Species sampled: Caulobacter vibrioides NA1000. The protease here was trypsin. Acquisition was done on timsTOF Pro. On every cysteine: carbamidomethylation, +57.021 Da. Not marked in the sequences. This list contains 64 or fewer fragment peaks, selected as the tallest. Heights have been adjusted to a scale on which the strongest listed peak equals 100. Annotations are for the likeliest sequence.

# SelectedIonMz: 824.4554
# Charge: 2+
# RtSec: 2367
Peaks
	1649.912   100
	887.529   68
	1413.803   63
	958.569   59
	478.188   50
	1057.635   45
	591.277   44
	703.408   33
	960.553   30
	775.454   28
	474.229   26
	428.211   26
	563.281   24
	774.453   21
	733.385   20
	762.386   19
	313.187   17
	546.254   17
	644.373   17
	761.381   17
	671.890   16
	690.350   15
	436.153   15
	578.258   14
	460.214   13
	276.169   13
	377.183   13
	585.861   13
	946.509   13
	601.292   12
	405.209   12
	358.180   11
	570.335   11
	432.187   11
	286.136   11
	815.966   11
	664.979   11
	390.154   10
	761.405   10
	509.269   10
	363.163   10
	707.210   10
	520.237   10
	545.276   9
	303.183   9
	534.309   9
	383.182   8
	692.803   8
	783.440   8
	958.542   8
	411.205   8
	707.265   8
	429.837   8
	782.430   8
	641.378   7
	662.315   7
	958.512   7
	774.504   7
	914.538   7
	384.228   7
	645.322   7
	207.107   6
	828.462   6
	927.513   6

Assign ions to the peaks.
y2 +TR: 276.169
y3 +E: 405.209
y6 +GLK: 703.408
y7 +A: 774.453
y8 +L: 887.529
y9 +A: 958.569
y10 +V: 1057.635
y11²⁺ +I: 585.861
y13²⁺ +GD: 671.890
y14 +A: 1413.803
b4: 363.163
b5 +D: 478.188
b6 +I: 591.277
b7 +V: 690.350
b8 +A: 761.381
a6: 563.281
a8: 733.385
int. ALAG: 313.187

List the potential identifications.
AYAGDIVALAGLKETR
Probability correct: 99%
Next best: none found

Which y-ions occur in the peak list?
y2, y3, y6, y7, y8, y9, y10, y11, y13 and y14.

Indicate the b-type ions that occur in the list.
b4, b5, b6, b7 and b8.

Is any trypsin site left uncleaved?
The number of missed sites is 1: after K13.